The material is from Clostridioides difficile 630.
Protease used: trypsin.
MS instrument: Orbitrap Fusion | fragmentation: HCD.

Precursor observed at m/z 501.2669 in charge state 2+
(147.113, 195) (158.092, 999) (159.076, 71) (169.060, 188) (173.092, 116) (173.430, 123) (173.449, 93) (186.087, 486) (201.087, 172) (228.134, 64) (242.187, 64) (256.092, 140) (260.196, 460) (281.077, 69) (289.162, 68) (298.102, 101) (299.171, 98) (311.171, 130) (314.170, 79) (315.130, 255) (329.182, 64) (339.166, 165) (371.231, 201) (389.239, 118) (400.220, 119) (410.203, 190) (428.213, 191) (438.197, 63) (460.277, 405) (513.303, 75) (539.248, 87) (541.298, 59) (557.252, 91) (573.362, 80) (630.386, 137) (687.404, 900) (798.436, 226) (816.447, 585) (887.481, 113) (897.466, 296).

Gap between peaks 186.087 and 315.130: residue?
Observed 129.043, residue mass 129.043, matched to glutamate (E).

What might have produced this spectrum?
NAEGGIAELK [very high]

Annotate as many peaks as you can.
147.113: y(1)
260.196: y(2)
389.239: y(3)
460.277: y(4)
573.362: y(5)
630.386: y(6)
687.404: y(7)
816.447: y(8)
887.481: y(9)
186.087: b(2)
315.130: b(3)
242.187: y(2)-H2O
371.231: y(3)-H2O
798.436: y(8)-H2O
169.060: b(2)-NH3
298.102: b(3)-NH3
158.092: a(2)
173.092: int AE-CO
201.087: int AE
228.134: int GGI
299.171: int GGIA
314.170: int IAE

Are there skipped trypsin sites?
No missed cleavages.

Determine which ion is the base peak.
m/z 158.092 = a(2); the first 2 residues (NA), charge 1+, minus CO.

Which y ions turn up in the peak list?
y1, y2, y3, y4, y5, y6, y7, y8 and y9.

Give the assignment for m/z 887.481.
m/z 887.481 is due to y(9), that is, the last 9 residues (AEGGIAELK), charge 1+.